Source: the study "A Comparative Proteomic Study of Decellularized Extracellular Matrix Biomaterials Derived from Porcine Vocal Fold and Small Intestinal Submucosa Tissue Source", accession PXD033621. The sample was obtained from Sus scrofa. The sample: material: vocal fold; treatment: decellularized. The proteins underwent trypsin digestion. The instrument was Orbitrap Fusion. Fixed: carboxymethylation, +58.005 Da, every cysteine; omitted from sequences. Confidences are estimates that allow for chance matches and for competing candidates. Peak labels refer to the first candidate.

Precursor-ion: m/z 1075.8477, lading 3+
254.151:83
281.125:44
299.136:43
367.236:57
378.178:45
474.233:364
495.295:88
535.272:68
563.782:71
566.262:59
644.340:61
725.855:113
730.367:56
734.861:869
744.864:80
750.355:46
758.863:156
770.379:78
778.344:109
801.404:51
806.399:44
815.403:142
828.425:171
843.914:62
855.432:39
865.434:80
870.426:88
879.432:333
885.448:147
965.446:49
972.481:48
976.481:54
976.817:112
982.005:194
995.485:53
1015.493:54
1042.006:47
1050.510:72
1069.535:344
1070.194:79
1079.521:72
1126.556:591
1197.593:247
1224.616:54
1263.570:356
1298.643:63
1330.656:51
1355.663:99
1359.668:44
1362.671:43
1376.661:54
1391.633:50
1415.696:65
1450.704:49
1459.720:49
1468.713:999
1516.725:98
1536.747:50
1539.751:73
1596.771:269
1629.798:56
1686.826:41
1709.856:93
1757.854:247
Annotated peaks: 254.151 -> int PGV, 281.125 -> b4-H2O, 299.136 -> b4, 367.236 -> int PGVL, 378.178 -> b5-H2O, 474.233 -> y4, 495.295 -> int PGVLGA, 535.272 -> y11^2, 563.782 -> y12^2, 566.262 -> b7, 644.340 -> y6, 725.855 -> y16-H2O^2, 734.861 -> y16^2, 758.863 -> b17^2, 770.379 -> y17^2, 778.344 -> b9, 806.399 -> b18-H2O^2, 815.403 -> b18^2, 828.425 -> y8, 843.914 -> b19^2, 855.432 -> y19^2, 870.426 -> b20-H2O^2, 879.432 -> b20^2, 885.448 -> y9, 972.481 -> y10, 982.005 -> y22^2, 995.485 -> y33^3, 1042.006 -> b24-NH3^2, 1050.510 -> b24^2, 1069.535 -> y11, 1126.556 -> y12, 1197.593 -> y13, 1224.616 -> y27^2, 1263.570 -> b14, 1298.643 -> y14, 1330.656 -> y29^2, 1355.663 -> y15, 1376.661 -> b32^2, 1415.696 -> y31^2, 1450.704 -> y16-H2O, 1468.713 -> y16, 1516.725 -> b17, 1539.751 -> y17, 1596.771 -> y18, 1629.798 -> b18, 1686.826 -> b19, 1709.856 -> y19, 1757.854 -> b20
Candidate sequences:
1. GPSGPP[Oxidation]GPDGNKGEPGVLGAP[Oxidation]GTAGPSGPSGLP[Oxidation]GER: 70%
2. other: 30%
Neutral mass: 3224.521 Da